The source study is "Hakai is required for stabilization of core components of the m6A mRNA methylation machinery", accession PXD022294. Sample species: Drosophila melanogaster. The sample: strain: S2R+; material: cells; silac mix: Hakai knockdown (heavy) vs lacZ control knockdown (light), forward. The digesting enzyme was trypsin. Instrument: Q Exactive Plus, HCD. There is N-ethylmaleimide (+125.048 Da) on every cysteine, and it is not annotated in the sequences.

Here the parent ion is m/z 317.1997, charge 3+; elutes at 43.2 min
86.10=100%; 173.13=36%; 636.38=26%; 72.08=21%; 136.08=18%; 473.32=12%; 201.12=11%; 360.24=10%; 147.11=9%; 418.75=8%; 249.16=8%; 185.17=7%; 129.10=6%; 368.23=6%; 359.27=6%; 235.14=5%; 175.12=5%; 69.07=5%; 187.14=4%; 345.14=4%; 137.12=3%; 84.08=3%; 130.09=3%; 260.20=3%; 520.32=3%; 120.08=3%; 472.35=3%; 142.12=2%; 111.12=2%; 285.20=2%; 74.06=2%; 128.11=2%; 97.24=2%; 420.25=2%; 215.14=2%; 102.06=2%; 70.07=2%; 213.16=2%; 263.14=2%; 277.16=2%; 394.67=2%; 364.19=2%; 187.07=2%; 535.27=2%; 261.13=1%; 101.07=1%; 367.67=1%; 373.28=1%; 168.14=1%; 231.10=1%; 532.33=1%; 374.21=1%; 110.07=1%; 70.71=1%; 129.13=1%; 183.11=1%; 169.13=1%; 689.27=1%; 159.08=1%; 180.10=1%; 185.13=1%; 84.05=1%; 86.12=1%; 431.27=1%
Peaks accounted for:
175.12: y(1) +R
360.24: y(3) +GK
473.32: y(4) +L
636.38: y(5) +Y
368.23: y(6)²⁺ +V
418.75: y(7)²⁺ +T
215.14: b(2) +IT
285.20: y(2)-H2O
187.14: a(2)
173.13: int. TV-CO
183.11: int. TV-H2O
201.12: int. TV
235.14: int. VY-CO
249.16: int. YL-CO
263.14: int. VY
277.16: int. YL
364.19: int. TVY
72.08: imm. V
74.06: imm. T
84.08: imm. K-NH3
86.10: imm. L/I
136.08: imm. Y
Peptide: ITVYLGKR
Reliability: 99%
Molecular formula: C44H76N12O11; Calculated monoisotopic mass: 948.5757 Da; Precursor error: +1.7 ppm; Intensity explained: 74%; Measured neutral mass: 948.577 Da; Residues whose order the peaks leave open: G6-K7